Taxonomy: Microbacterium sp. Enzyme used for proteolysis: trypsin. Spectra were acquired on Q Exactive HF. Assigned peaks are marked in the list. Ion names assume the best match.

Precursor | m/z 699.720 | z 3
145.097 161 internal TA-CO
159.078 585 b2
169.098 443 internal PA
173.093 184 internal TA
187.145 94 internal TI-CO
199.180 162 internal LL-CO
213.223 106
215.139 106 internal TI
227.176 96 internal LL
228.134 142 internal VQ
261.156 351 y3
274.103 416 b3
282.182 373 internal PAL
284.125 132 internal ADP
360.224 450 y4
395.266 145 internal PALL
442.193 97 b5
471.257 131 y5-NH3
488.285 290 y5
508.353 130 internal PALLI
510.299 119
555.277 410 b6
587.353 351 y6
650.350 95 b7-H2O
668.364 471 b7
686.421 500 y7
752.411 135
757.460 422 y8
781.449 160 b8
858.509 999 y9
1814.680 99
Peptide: SADPALLIEDTITAVVQVGGK
Match probability: 99%
Mods: none
Bond coverage: 13 of 20
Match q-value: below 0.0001